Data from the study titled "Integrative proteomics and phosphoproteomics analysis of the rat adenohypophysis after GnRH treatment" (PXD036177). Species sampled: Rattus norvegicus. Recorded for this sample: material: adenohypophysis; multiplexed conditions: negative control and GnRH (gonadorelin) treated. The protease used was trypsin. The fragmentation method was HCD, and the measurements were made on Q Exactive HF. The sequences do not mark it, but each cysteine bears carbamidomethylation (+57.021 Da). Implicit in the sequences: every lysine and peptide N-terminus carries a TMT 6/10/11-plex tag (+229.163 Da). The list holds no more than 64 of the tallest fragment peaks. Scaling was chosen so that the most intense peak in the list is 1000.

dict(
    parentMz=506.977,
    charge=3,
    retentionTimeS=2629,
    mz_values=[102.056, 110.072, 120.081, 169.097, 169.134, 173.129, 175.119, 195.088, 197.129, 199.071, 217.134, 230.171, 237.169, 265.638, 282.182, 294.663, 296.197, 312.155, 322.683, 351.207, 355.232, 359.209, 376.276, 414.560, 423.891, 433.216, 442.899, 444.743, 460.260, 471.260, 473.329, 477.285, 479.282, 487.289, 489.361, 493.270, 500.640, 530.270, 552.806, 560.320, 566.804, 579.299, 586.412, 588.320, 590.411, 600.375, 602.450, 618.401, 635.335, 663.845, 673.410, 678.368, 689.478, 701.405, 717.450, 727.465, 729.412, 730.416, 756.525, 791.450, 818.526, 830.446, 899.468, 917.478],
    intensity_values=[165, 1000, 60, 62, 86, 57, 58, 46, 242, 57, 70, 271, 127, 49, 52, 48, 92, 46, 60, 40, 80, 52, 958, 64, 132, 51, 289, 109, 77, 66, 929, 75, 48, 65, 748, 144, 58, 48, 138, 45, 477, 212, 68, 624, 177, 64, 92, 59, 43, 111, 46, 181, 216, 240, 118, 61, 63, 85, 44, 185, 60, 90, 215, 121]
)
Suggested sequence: ETQIESLIK
Assignment confidence: almost certain, 99%
Mods: only the fixed ones | Elemental formula: C62[13C]8H121N13[15N]2O21 | Bond coverage: 7 of 8 | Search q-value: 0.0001 | Protein: Melanoma inhibitory activity protein 2 (Mia2, A0A8I5ZSK4) | Location: 865-873 | Taxon: Rattus norvegicus
Ions assigned: 102.056 = immonium E, 230.171 = cleaved tag, 376.276 = y1+, 460.260 = b2+, 489.361 = y2+, 560.320 = a3+, 588.320 = b3+, 602.450 = y3+, 673.410 = a4+, 689.478 = y4+, 701.405 = b4+, 818.526 = y5+, 830.446 = b5+, 899.468 = b6-H2O+, 917.478 = b6+
Likely co-fragmented peptide: WAIELSGPGGGSR [z=3] - 175.119 = y1+, 433.216 = y5+, 487.289 = b2+, 530.270 = y6+, 600.375 = b3+, 729.412 = b4+